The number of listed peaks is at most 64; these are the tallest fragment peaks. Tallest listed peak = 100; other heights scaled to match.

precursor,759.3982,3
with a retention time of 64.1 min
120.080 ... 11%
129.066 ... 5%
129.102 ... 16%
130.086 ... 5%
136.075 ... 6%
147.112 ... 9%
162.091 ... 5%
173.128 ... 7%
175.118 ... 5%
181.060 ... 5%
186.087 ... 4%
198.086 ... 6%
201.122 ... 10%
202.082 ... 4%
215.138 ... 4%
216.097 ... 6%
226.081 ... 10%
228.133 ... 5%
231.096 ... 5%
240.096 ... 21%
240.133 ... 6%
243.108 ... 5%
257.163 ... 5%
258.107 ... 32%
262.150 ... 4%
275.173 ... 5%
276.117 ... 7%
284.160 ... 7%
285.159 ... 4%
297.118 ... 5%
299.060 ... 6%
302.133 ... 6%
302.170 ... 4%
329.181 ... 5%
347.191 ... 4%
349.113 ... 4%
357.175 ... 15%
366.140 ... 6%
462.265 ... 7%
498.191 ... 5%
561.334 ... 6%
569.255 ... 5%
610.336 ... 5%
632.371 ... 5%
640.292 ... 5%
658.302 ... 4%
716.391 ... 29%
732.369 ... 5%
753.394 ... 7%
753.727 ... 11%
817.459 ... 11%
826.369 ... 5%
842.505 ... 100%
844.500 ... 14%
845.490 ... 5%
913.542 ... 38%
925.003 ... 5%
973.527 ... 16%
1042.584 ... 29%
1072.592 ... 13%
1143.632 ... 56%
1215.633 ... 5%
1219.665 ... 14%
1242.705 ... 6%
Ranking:
1) QNANSQLSTLFVEKPQTGSVK (confidence 90%)
Molecular formula: C98H162N28O34; Theoretical neutral mass: 2275.1808 Da; Mass error: -3.5 ppm; Share of listed intensity explained: 29%; Bond coverage: 8 of 20; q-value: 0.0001; Species: Mus musculus; Precursor neutral mass: 2275.173 Da; Order not fixed by the main ion series: Q1-N2, A3-N4, S5-Q6, L7-L10, E13-K14, P15-V20
Fragment annotation:
| m/z | ion |
|---|---|
| 120.080 | F immonium |
| 129.102 | y1-H2O |
| 130.086 | y1-NH3 |
| 147.112 | y1 |
| 226.081 | b2-NH3 |
| 243.108 | b2 |
| 284.160 | internal-LST-H2O |
| 297.118 | b3-NH3 |
| 302.170 | internal-LST |
| 329.181 | internal-SQL |
| 498.191 | b5-NH3 |
| 610.336 | y11(2+) |
| 716.391 | y7 |
| 753.394 | prec-H2O(3+) |
| 753.727 | prec-NH3(3+) |
| 817.459 | y15(2+) |
| 826.369 | b8-NH3 |
| 925.003 | y17(2+) |
| 973.527 | y9 |
| 1072.592 | y10 |
| 1219.665 | y11 |
Another precursor seems to contribute: SSTVTEAPIAVVTSR (2+, m/z 759.41): y1 175.118, y2 262.150, b3 276.117, y4 462.265, y5 561.334, y6 632.371, y8 842.505, y9 913.542, y10 1042.584, y11 1143.632, y12 1242.705

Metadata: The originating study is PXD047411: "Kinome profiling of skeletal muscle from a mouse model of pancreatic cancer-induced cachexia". Sample organism: Mus musculus. Experimental condition: strain: C57BL/6J; material: quadriceps muscle; extract: multiplexed kinase inhibitor bead enrichment. Peptides were generated by digestion with trypsin. MS/MS on Q Exactive HF, fragmentation by HCD.